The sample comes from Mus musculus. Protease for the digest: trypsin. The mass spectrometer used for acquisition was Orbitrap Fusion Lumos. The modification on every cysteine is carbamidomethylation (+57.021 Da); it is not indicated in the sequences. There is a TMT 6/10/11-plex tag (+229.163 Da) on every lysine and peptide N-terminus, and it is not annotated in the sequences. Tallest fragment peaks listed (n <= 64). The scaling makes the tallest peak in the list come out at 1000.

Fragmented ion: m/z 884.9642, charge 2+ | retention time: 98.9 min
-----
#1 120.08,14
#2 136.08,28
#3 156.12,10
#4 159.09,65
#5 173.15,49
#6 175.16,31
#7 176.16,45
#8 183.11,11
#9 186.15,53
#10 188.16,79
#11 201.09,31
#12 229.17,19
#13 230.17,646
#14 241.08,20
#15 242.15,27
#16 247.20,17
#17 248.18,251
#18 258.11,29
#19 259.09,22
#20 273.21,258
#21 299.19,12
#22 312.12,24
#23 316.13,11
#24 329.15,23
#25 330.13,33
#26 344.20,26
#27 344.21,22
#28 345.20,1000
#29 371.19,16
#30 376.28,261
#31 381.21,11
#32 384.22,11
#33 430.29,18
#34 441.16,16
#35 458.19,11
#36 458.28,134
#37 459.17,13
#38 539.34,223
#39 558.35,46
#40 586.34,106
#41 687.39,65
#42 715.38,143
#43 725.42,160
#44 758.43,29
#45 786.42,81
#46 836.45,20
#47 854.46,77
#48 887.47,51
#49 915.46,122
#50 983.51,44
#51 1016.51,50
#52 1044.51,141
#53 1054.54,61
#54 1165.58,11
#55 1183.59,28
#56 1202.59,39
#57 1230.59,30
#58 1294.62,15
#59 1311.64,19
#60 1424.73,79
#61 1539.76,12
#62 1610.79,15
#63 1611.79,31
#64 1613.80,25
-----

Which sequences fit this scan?
N(deam)LQEAEEWYK
Confidence in the match: 0.99

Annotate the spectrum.
136.08 immonium Y | 159.09 immonium W | 201.09 int EA | 230.17 whole tag | 241.08 int EE-H2O | 242.15 int LQ | 258.11 int QE | 259.09 int EE | 312.12 int EAE-H2O | 316.13 int EW | 329.15 int QEA | 330.13 int EAE | 345.20 b1 | 371.19 int LQE | 376.28 y1 | 430.29 a2 | 458.19 int QEAE | 458.28 b2 | 459.17 int EAEE | 539.34 y2 | 558.35 a3 | 586.34 b3 | 687.39 a4 | 715.38 b4 | 725.42 y3 | 758.43 a5 | 786.42 b5 | 836.45 y4-H2O | 854.46 y4 | 887.47 a6 | 915.46 b6 | 983.51 y5 | 1016.51 a7 | 1044.51 b7 | 1054.54 y6 | 1165.58 y7-H2O | 1183.59 y7 | 1202.59 a8 | 1230.59 b8 | 1294.62 y8-NH3 | 1311.64 y8 | 1424.73 y9

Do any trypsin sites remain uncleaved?
None.

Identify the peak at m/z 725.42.
The ion at m/z 725.42 is y3, corresponding to the last 3 residues (WYK), charge 1+.

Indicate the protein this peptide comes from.
Vimentin (Vim, P20152), residues 283 to 292 (shared; other genes: 1).

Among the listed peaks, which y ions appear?
y1, y2, y3, y4, y5, y6, y7, y8 and y9.